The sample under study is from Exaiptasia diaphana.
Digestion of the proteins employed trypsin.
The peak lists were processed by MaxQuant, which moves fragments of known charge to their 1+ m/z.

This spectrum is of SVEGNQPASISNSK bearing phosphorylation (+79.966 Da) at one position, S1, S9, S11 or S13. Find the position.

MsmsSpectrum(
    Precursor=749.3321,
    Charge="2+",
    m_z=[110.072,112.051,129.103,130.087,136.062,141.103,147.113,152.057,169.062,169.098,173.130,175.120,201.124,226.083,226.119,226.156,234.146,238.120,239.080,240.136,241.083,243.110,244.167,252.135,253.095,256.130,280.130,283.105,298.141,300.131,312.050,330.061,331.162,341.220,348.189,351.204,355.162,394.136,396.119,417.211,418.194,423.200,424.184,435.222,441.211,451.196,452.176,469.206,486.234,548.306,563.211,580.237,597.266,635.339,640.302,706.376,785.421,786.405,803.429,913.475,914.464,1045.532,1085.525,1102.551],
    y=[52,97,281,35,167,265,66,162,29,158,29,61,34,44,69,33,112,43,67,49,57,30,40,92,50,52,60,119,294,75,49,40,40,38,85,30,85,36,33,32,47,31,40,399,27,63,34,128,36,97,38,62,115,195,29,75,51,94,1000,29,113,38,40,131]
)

The fragment evidence, y6 at 635.339, y8 at 803.429 and y11 at 1102.551, agrees with S1 but not with S9. Putting the modification on S1 matches y4 at 435.222, y6 at 635.339 and y8 at 803.429; putting it on S11 does not. When tested against y4 at 435.222, y6 at 635.339 and y8 at 803.429, the placement at S1 holds and the placement at S13 does not. The peptide is S[Phospho]VEGNQPASISNSK, with the modification on S1.

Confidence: 0.99
Fragment matches: 129.103: y1-H2O; 130.087: y1-NH3; 147.113: y1; 169.098: b2-H3PO4; 173.130: internal SI-CO; 201.124: internal SI; 226.119: internal QP; 234.146: y2; 238.120: internal PAS-H2O; 239.080: a2; 243.110: internal NQ; 256.130: internal PAS; 298.141: b3-H3PO4; 300.131: internal GNQ; 331.162: y3-NH3; 348.189: y3; 355.162: b4-H3PO4; 396.119: b3; 417.211: y4-H2O; 418.194: y4-NH3; 435.222: y4; 469.206: b5-H3PO4; 548.306: y5; 597.266: b6-H3PO4; 635.339: y6; 706.376: y7; 785.421: y8-H2O; 786.405: y8-NH3; 803.429: y8; 913.475: y9-H2O; 914.464: y9-NH3; 1045.532: y10; 1085.525: y11-NH3; 1102.551: y11